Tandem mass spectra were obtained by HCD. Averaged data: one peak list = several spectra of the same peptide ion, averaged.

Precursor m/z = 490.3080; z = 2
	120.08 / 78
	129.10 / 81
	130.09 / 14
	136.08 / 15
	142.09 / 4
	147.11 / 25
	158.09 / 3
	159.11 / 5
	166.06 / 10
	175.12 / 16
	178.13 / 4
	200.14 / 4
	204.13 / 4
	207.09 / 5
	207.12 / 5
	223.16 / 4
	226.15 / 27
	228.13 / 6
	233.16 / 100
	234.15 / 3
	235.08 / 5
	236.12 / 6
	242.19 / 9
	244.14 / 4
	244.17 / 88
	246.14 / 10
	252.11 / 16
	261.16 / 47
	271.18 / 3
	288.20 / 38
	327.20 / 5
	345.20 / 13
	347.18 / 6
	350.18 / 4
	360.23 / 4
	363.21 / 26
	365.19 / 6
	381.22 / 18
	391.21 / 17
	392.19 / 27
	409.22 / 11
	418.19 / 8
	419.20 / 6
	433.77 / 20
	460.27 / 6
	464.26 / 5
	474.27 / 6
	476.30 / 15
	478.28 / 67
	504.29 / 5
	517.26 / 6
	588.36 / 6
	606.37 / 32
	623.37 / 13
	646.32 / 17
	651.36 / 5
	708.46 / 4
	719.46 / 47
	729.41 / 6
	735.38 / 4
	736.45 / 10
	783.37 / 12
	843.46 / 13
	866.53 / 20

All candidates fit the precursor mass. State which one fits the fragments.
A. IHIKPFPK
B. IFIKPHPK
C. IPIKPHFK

IFIKPHPK, choice B. b and y ions that find a matching peak: 5 for A, 11 for B and 3 for C.

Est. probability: 0.99
Fragment ions: 147.11: y1, 244.17: y2, 381.22: y3, 478.28: y4, 606.37: y5, 719.46: y6, 360.23: y6²⁺, 866.53: y7, 433.77: y7²⁺, 261.16: b2, 736.45: b6, 129.10: y1-H2O, 130.09: y1-NH3, 226.15: y2-H2O, 363.21: y3-H2O, 460.27: y4-H2O, 233.16: a2, 708.46: a6, 242.19: IK internal, 476.30: IKPH internal, 120.08: F immonium